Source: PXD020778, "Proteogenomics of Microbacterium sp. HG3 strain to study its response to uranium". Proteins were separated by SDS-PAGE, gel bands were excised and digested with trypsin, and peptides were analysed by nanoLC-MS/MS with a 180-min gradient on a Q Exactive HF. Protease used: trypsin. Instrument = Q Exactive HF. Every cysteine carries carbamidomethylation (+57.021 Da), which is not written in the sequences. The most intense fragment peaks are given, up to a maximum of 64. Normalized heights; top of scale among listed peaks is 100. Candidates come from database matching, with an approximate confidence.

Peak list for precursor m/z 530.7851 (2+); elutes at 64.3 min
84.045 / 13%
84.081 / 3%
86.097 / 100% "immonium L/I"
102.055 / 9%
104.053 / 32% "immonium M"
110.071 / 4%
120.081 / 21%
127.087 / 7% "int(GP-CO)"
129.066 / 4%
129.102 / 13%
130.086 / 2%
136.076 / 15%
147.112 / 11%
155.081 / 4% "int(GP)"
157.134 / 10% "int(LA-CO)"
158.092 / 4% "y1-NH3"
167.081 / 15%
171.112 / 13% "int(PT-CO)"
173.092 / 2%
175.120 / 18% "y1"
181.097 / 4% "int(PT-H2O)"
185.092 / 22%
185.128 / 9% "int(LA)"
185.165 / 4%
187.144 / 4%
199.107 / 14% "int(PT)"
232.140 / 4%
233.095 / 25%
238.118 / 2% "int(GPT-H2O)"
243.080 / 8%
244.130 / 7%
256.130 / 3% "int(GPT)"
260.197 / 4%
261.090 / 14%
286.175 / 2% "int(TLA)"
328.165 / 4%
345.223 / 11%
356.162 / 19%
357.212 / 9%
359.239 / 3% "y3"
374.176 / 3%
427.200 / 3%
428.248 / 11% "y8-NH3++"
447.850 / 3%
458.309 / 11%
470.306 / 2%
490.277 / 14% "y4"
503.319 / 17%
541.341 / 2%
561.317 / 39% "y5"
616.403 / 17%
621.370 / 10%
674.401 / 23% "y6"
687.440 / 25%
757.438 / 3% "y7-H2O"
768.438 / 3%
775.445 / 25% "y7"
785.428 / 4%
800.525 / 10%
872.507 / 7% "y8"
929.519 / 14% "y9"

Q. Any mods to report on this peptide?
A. No modifications to list.

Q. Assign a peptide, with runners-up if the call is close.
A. MGPTLAMLAR
Conf.: near certain
Probably mixed in: EMLAITAAIK (2+), giving y1 147.112, y2 260.197, b2 261.090, b3 374.176, y5 503.319, y6 616.403, y7 687.440, y8 800.525